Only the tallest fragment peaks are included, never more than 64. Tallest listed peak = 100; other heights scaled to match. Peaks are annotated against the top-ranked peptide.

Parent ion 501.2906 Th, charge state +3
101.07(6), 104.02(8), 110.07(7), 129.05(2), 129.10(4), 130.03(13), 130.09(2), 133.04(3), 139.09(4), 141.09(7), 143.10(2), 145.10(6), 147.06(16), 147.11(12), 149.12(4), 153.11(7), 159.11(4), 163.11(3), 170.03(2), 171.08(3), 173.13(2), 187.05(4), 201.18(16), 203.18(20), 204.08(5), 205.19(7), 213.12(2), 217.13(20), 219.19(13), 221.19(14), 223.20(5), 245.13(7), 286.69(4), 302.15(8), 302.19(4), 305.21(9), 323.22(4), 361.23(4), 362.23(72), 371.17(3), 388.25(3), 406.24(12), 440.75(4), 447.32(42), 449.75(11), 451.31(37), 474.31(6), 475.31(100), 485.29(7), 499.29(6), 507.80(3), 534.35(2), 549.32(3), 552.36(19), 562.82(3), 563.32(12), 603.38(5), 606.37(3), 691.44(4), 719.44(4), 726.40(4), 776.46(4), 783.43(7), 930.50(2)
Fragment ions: 451.31 is y1 +K(itraq8) | 552.36 is y2 +T | 726.40 is y3 +C(pam) | 783.43 is y4 +G | 930.50 is y5 +F | 362.23 is b1 +(itraq8)-G | 475.31 is b2 +L | 719.44 is b4 +PF | 776.46 is b5 +G | 534.35 is y2-H2O | 447.32 is a2 | 691.44 is a4 | 217.13 is internal-PF-CO | 245.13 is internal-PF | 302.15 is internal-PFG | 305.21 is tag ion
Putative peptide: (itraq8)-GLPFGC(pam)TK(itraq8)
Estimated probability: 0.90
Elemental formula: C54[13C]14H112N16[15N]2O17S
Precursor mass error: -5.6 ppm
Matched intensity: 53%
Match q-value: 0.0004
Order not shown by the fragments: none

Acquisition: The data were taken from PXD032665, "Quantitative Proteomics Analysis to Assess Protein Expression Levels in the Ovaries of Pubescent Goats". Species: Capra hircus. Conditions of this sample: strain: Anhui white goat; material: ovary; itraq mix: prepubertal and pubertal ovaries. Protein digestion was performed with trypsin. Acquisition was done on Q Exactive HF.